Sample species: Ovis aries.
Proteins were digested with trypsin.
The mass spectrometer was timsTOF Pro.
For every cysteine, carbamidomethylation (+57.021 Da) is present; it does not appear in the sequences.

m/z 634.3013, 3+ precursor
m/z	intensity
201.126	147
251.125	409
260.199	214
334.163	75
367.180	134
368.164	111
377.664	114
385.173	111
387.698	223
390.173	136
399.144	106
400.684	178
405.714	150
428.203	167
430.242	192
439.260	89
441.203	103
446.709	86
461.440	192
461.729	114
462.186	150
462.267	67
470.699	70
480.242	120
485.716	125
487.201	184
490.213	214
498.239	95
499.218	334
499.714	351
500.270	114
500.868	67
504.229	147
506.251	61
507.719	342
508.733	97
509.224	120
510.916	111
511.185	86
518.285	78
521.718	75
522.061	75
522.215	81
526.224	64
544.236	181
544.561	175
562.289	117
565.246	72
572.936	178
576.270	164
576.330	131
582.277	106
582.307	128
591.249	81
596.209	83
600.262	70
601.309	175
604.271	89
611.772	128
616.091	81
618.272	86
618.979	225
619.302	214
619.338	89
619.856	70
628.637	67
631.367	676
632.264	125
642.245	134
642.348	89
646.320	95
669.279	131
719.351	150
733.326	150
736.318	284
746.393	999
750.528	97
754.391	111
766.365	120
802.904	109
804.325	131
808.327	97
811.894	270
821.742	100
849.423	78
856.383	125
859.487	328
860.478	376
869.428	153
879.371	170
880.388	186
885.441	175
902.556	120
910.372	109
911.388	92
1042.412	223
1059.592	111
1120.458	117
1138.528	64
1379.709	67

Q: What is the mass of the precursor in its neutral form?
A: Mass (neutral) 1899.882 Da, computed as (m/z − 1.00728) × 3.

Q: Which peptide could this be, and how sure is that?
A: MFDKNADGYIDLEELK (0.90)

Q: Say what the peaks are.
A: 260.199 = y2, 518.285 = y4, 631.367 = y5, 746.393 = y6, 859.487 = y7, 430.242 = y7++, 754.391 = y13++, 811.894 = y14++, 885.441 = y15++, 879.371 = b8, 1042.412 = b9, 521.718 = b9++, 500.270 = y4-H2O, 802.904 = y14-H2O++, 504.229 = b4-H2O, 618.272 = b5-H2O, 804.325 = b7-H2O, 251.125 = a2, 628.637 = precursor-NH3+++, 522.215 = b9++ 13C

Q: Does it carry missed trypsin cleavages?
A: 1, on the C-terminal side of K4.

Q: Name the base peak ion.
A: What appears at m/z 746.393 is y6, namely the last 6 residues (DLEELK), charge 1+.

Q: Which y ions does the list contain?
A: y2, y4, y5, y6, y7, y13, y14 and y15.